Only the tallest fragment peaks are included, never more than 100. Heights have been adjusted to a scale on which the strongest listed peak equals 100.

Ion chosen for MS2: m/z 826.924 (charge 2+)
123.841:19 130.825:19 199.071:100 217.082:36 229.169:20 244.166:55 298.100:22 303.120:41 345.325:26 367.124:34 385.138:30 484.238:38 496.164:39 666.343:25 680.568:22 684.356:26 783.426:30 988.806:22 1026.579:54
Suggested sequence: [-17.0265]-QGESELPGLTDTVVPK
Assignment confidence: probable
Molecular formula: C72H117N17O27
Calculated mass: 1651.8305 Da
Share of listed intensity explained: 41%
Backbone bonds with an ion: 4 of 15
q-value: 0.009
Protein: 40S ribosomal protein S6 (KXV57_006734, A0A229WNM5)
Species: Aspergillus fumigatus
Precursor neutral mass: 1651.833 Da
Peaks accounted for:
y2 244.166
b3 298.100
b4-H2O 367.124
b4 385.138
int. PGLTD 484.238
b5-H2O 496.164
y10 1026.579

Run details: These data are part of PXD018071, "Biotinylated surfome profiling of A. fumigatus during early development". Sample: Aspergillus fumigatus CEA10. Conditions of this sample: strain: CEA10; extract: SDS buffer extract. Protein cleavage by trypsin. Acquired on Q Exactive HF.